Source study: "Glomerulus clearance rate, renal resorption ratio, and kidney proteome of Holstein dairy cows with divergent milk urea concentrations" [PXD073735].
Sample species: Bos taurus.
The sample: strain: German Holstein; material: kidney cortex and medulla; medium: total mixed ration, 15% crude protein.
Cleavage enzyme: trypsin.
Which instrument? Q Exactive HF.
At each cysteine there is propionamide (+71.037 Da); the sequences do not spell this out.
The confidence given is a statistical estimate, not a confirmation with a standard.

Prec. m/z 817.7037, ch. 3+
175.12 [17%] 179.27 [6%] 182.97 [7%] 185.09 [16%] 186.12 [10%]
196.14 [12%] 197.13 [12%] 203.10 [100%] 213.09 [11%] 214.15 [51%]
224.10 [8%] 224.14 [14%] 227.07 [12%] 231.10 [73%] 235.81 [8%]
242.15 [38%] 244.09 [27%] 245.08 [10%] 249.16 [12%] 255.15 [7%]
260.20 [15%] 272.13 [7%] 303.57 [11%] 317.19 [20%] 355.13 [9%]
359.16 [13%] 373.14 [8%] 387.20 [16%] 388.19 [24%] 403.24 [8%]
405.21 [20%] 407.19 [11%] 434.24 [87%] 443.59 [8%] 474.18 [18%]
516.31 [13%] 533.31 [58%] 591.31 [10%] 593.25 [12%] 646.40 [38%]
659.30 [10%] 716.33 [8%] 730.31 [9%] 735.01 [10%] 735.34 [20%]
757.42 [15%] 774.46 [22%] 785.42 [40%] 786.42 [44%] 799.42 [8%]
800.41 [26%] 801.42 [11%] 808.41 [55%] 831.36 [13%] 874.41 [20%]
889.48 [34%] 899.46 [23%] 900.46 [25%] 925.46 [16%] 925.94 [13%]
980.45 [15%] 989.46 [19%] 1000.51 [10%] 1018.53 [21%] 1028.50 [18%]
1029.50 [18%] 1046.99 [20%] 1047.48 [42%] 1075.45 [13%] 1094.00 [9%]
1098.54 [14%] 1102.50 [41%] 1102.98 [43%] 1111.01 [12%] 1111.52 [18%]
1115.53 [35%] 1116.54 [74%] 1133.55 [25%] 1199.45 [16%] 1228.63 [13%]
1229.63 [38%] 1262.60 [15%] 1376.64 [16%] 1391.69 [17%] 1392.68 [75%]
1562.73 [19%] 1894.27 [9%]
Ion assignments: internal GK (186.12); a2 (203.10); b2-H2O (213.09); internal DE-H2O (227.07); b2 (231.10); internal QD (244.09); internal DE (245.08); y2 (260.20); internal EQD-H2O (355.13); b3 (359.16); internal EQD (373.14); y3 (434.24); b4 (474.18); y4 (533.31); y5 (646.40); y6-NH3 (757.42); y6 (774.46); y14++ (874.41); y7 (889.48); y16-H2O++ (980.45); y16++ (989.46); y8-H2O (1000.51); y8 (1018.53); y17++ (1046.99); a9 (1047.48); b9 (1075.45); y18-NH3++ (1102.50); y18++ (1111.01); y18++ isotope (1111.52); y9-H2O (1115.53); y9-NH3 (1116.54); y9 (1133.55); y10 (1262.60); y11 (1376.64); y12 (1562.73)
Possible sequences:
  TEQDETGKWNEDEDQIVCLK - 99%
Chemical formula: C102H159N27O41S
Calculated monoisotopic mass: 2450.0907 Da
Backbone bonds with an ion: 15 of 19
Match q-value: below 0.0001
Protein match: Dihydropyrimidine dehydrogenase [NADP(+)] (DPYD, F1N549)
Organism: Bos taurus
Order not fixed by the main ion series: T1-E2, E5-T6, G7-K8, L19-K20
Further peaks fit a co-eluting peptide: QIYLSENPEEIAAR (2+), giving y1 (175.12); b2 (242.15); y3 (317.19); b3 (405.21); y7 (785.42); y8 (899.46); y9 (1028.50); y12 (1391.69)